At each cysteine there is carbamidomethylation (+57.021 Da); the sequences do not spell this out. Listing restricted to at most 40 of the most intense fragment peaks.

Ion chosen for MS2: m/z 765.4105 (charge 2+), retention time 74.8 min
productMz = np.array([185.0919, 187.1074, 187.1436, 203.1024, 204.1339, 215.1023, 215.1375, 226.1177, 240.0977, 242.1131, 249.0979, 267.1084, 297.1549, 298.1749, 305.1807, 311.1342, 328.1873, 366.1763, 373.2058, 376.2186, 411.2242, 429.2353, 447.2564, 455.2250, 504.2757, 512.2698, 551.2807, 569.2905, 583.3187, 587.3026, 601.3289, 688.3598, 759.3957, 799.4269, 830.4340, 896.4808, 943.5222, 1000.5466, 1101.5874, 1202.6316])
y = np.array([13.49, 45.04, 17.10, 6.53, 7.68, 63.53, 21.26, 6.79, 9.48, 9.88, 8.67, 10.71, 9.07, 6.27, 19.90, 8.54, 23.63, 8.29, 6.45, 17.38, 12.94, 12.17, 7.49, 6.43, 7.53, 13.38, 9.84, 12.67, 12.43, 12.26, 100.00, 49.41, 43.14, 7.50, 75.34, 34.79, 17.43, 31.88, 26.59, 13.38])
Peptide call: DVLTTGIAASPGAATGK
Estimated probability: 0.99
Other possibilities: none
Theoretical neutral mass: 1528.8097 Da | Precursor error: -2.1 ppm | Intensity explained: 87% | Cleavages seen: 14 of 16 | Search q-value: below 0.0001 | Stretches of unproven order: D1-V2, G16-K17
Marked peaks:
185.09	internal SP
187.11	a2
187.14	internal LT-CO
203.10	internal TT
204.13	y2
215.10	b2
215.14	internal LT
226.12	internal PGA
242.11	internal SPG
297.15	internal PGAA
305.18	y3
328.19	b3
373.21	internal LTTG
376.22	y4
411.22	b4-H2O
429.24	b4
447.26	y5
455.23	internal PGAATG
504.28	y6
512.27	b5-H2O
569.29	b6-H2O
583.32	y7-H2O
587.30	b6
601.33	y7
688.36	y8
759.40	y9
830.43	y10
943.52	y11
1000.55	y12
1101.59	y13
1202.63	y14

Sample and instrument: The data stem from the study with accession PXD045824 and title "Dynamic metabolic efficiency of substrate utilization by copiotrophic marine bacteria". The study's record names Alteromonas macleodii and Ruegeria pomeroyi DSS-3. Recorded for this sample: strain: DSS-3; material: cells; medium: acetate. Peptides were generated by digestion with trypsin. Note that the instrument was Orbitrap Fusion.